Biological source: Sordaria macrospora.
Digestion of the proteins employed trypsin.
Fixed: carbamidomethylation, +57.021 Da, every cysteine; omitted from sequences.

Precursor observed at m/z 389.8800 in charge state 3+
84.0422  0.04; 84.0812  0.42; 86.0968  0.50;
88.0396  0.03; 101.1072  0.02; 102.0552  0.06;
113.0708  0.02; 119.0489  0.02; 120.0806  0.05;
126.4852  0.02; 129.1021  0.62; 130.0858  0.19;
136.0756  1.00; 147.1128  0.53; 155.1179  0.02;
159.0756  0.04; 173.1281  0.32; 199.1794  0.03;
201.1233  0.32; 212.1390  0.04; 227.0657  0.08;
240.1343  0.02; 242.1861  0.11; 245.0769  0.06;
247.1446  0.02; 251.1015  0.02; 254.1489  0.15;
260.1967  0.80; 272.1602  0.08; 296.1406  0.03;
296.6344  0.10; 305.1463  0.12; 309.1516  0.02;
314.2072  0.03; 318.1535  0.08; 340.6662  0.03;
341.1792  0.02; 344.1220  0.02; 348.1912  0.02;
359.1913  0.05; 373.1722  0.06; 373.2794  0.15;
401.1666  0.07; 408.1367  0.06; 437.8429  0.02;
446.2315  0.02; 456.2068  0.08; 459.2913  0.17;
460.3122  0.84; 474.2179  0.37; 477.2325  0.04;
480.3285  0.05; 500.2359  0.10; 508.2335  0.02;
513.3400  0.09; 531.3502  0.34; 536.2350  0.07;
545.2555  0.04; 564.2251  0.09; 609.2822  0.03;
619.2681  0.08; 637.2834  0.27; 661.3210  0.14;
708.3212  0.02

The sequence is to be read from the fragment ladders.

From precursor m/z 389.8800 and charge 3+, the neutral mass comes to 1166.618 Da.

y series, C-terminal end first, starting from the mass of water plus a proton (19.018):
y1 147.1128: +128.0950 = K
y2 260.1967: +113.0839 = L/I
y3 373.2794: +113.0827 = L/I
y4 460.3122: +87.0328 = S
y5 531.3502: +71.0380 = A
MH+ minus the last y ion: 636.28 = a gap, left open

b ions, from the N-terminus, starting at a proton (1.007):
b ion 359.1913: +358.1840 = a gap, left open
b ion 474.2179: +115.0266 = D
b ion 637.2834: +163.0655 = Y
b ion 708.3212: +71.0378 = A

Together the steps give [358.1840]DYASLLK, with each open stretch written as its mass. I and L are not distinguished.

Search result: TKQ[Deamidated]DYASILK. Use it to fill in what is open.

358.1840 = TKQ[Deamidated] (calculated 358.185)
Total: 1166.618 Da calculated, 1166.618 Da from the precursor.

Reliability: secure
Fragment ions: 84.0812 = imm. K-NH3; 86.0968 = imm. L/I; 88.0396 = imm. D; 101.1072 = imm. K; 129.1021 = y1-H2O; 130.0858 = y1-NH3; 136.0756 = imm. Y; 147.1128 = y1; 159.0756 = AS internal; 173.1281 = SI-CO internal; 201.1233 = SI internal; 212.1390 = b2-H2O; 242.1861 = y2-H2O; 245.0769 = Q[Deamidated]D internal; 254.1489 = ASI-H2O internal; 260.1967 = y2; 272.1602 = ASI internal; 314.2072 = SIL internal; 341.1792 = b3-H2O; 359.1913 = b3; 373.1722 = KQ[Deamidated]D internal; 373.2794 = y3; 408.1367 = Q[Deamidated]DY internal; 456.2068 = b4-H2O; 460.3122 = y4; 474.2179 = b4; 513.3400 = y5-H2O; 531.3502 = y5; 536.2350 = KQ[Deamidated]DY internal; 619.2681 = b5-H2O; 637.2834 = b5; 708.3212 = b6